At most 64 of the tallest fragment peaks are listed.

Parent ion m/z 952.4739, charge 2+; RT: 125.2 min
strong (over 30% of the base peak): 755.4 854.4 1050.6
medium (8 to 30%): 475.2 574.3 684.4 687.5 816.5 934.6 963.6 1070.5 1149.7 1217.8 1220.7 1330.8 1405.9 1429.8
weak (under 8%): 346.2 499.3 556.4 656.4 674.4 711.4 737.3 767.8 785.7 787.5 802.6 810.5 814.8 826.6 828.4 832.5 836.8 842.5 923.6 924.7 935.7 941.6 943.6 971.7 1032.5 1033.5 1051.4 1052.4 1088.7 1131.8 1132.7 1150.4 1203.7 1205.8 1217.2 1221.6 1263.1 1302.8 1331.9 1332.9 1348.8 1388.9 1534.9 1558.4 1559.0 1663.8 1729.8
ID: [+26.0157]-TLEEGQAVSFEIVEGNR (confidence 0.90)
Mods: an acetaldehyde adduct on the N-terminus
Matched intensity: 85%
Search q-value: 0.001
Protein match: Cold shock protein CspB (cspB, P32081)
Taxon: Bacillus subtilis
Neutral mass: 1902.933 Da
Annotated peaks:
ion	m/z
y3	346.2
y4	475.2
b4	499.3
y5	574.3
a6	656.4
b6	684.4
y6	687.5
b7-H2O	737.3
b7	755.4
y14^2+	767.8
y7	816.5
a8	826.6
y15^2+	832.5
b8	854.4
b9-H2O	923.6
b9-H2O isotope	924.7
b9	941.6
parent-H2O^2+	943.6
y8	963.6
y9-H2O	1032.5
y9	1050.6
y9 isotope	1051.4
b10-H2O	1070.5
b10	1088.7
y10	1149.7
y11-NH3	1203.7
b11	1217.8
y11	1220.7
y11 isotope	1221.6
b12	1330.8
b12 isotope	1331.9
y12	1348.8
y13	1405.9
b13	1429.8
y14	1534.9
y15	1663.8
b16	1729.8

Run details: Organism(s): Bacillus subtilis subsp. subtilis str. 168. Conditions of this sample: strain: 168 trp+; material: cells; extract: trypsin digest; method: LTQ Orbitrap Elite, CID. Cleaved with trypsin. Precursors were fragmented using CID. Low-resolution MS/MS; allow 0.5 m/z on fragment masses.